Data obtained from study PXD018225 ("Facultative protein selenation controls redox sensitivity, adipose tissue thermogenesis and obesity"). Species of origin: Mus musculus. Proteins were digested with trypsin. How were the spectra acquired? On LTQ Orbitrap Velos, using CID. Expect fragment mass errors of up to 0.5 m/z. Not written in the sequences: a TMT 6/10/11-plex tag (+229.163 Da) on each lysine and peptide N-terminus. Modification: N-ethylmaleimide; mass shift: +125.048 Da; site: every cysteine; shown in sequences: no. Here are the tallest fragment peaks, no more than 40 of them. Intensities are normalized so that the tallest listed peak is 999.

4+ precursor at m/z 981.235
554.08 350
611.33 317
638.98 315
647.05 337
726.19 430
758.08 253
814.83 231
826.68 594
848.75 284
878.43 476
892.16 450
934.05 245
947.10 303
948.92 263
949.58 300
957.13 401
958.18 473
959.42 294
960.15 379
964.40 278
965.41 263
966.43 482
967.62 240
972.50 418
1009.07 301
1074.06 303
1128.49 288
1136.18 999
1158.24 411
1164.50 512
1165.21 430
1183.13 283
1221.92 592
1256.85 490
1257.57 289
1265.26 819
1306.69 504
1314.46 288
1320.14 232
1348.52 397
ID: GSDELFSTCVSNGPFIMSSSASAAN(deam)GNDSKK
Chance of being right: 0.75
Other contenders: GSDELFSTCVSNGPFIMSSSASAANGN(deam)DSKK - 0.15
Protein: Polypyrimidine tract-binding protein 1 (Ptbp1, P17225) | Position in protein: 15-45 | Neutral mass: 3920.911 Da
Interpreted peaks for the first candidate: 554.08: y6²⁺, 638.98: y15³⁺, 647.05: y8²⁺, 758.08: y18³⁺, 814.83: y20³⁺, 848.75: y13²⁺, 878.43: b6, 892.16: y14²⁺, 1136.18: y18²⁺, 1164.50: y19²⁺, 1221.92: y20²⁺ or y7, 1265.26: y21²⁺, 1314.46: y22²⁺